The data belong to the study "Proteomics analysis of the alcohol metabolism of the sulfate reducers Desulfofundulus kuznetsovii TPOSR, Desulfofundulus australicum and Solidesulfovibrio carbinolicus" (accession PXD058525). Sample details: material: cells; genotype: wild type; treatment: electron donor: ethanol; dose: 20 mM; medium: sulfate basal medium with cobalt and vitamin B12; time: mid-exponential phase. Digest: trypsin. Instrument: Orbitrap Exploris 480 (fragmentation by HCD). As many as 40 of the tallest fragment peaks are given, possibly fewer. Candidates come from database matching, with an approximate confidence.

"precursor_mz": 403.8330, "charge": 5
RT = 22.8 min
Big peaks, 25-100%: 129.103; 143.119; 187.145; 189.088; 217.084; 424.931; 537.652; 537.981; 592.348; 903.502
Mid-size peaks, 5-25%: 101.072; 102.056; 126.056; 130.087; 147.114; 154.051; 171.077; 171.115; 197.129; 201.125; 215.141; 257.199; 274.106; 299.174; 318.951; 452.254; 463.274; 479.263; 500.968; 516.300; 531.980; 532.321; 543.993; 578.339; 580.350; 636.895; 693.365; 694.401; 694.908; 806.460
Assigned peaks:
147.114,y_1
578.339,y_5
693.365,y_6
903.502,y_8
452.254,y_8++
516.300,y_9++
580.350,y_10++
636.895,y_11++
424.931,y_11+++
694.401,y_12++
463.274,y_12+++
500.968,y_13+++
217.084,b_2
274.106,b_3
129.103,y_1-H2O
130.087,y_1-NH3
201.125,y_2-NH3
806.460,y_14-NH3++
189.088,a_2
299.174,internal-GLQ
101.072,immonium Q
102.056,immonium E
694.908,y_12++ M+1
Sequences that fit: {"SEGLQLDLKKPLDKMTAK": "near certain"}
Modifications: none; Theoretical neutral mass: 2014.1133 Da; Precursor error: +7.6 ppm; Backbone bonds with an ion: 11 of 17; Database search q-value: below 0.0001; Protein: Rho termination protein (C3Y92_02105, A0A4P6HXV5)